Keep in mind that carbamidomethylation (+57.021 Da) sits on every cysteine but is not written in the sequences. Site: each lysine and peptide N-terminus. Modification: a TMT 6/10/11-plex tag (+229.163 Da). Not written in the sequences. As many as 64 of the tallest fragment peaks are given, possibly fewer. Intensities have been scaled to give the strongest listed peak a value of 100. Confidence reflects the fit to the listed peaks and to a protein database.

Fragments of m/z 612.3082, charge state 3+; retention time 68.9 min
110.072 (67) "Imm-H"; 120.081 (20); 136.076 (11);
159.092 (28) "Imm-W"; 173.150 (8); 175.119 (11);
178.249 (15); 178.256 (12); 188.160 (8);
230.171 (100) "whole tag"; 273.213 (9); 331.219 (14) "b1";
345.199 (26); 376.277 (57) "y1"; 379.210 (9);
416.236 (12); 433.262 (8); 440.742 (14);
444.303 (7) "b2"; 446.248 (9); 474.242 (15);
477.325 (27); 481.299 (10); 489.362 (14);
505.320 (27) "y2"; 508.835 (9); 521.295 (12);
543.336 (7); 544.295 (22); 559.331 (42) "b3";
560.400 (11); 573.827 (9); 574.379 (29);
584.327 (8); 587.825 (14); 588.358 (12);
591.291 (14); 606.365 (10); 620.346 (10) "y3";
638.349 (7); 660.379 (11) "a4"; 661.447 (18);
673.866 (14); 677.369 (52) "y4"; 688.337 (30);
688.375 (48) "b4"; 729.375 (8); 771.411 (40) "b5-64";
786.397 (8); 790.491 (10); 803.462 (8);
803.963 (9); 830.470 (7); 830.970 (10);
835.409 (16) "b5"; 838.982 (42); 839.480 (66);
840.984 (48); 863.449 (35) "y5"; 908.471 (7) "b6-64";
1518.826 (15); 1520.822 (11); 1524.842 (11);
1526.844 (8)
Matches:
1. TIDEM(ox)HWGDEK [almost certain]
Molecular formula: C74[13C]8H125N17[15N]2O26S; Protein's organism: Desulfitobacterium hafniense; Neutral mass: 1833.903 Da

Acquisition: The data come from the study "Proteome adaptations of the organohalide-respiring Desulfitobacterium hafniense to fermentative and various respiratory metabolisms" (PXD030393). Sample organism: Desulfitobacterium hafniense DCB-2. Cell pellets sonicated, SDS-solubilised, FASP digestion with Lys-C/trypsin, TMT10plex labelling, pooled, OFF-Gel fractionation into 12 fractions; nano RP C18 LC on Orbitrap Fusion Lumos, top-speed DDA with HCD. enzyme=trypsin. The instrument was Orbitrap Fusion Lumos, and the fragmentation method was HCD.